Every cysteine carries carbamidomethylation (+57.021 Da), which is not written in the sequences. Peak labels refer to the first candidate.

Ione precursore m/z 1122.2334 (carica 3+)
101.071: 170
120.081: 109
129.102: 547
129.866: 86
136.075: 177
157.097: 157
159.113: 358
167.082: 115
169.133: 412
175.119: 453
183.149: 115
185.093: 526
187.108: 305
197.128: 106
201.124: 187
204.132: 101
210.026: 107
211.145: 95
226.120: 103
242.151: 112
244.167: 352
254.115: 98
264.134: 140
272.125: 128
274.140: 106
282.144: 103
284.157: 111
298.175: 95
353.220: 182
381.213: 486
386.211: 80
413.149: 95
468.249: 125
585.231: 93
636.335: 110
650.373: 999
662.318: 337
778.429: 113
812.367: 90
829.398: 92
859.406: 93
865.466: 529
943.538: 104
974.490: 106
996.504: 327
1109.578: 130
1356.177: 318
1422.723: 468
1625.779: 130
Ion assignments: y(1) (175.119) | y(5) (650.373) | y(6) (778.429) | y(7) (865.466) | y(8) (996.504) | y(9) (1109.578) | y(12) (1422.723) | y(24)(2+) (1356.177) | b(2) (187.108) | b(3) (274.140) | b(7)-H2O (636.335) | a(2) (159.113) | internal SP-CO (157.097) | internal SP-H2O (167.082) | internal PV-CO (169.133) | internal PL-CO (183.149) | internal SP (185.093) | internal PV (197.128) | internal LS (201.124) | internal PL (211.145) | internal QP (226.120) | internal QI (242.151) | internal SPS-H2O (254.115) | internal PSP-H2O (264.134) | internal SPS (272.125) | internal PSP (282.144) | internal PLS (298.175) | internal PSPV (381.213) | internal PLSSNY (662.318) | Imm-Q (101.071) | Imm-Y (136.075)
Match: SVSPSPVPLSSNYIAQISN[+0.9840]GQQLMSQPQLHR (medium); or SVSPSPVPLSSN[+0.9840]YIAQISNGQQLMSQPQLHR (very low); or SVSPSPVPLSSNYIAQ[+0.9840]ISNGQQLMSQPQLHR (very low)
Positional isomers that this scan does not fully resolve.
Precursor neutral mass: 3363.678 Da

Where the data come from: The sample was obtained from Homo sapiens. The protein sample was treated with trypsin for digestion. The experiment used HCD for fragmentation.